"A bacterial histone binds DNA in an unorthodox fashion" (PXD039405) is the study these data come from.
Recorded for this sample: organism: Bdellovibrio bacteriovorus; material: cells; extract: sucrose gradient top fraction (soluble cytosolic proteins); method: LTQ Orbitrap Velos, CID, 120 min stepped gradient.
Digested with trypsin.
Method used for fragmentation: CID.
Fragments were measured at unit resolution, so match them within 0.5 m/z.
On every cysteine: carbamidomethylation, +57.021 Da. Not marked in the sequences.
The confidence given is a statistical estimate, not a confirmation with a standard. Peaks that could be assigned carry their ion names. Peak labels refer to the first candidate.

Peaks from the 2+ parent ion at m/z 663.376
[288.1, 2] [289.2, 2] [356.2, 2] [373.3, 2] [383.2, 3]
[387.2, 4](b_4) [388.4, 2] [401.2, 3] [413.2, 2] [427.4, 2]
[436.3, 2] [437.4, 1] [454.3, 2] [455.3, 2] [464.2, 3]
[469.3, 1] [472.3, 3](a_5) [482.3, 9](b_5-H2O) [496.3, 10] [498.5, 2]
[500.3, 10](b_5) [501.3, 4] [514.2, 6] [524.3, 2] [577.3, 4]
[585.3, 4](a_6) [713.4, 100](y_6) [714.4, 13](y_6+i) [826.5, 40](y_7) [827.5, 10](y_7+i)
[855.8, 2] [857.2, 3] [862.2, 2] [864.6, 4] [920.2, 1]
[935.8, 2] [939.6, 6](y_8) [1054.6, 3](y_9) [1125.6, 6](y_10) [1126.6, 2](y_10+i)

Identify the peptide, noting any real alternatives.
#1 VTADILPDLVNR	0.99

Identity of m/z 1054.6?
m/z 1054.6 is due to y_9, that is, the last 9 residues (DILPDLVNR), charge 1+.

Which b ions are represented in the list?
b4 and b5.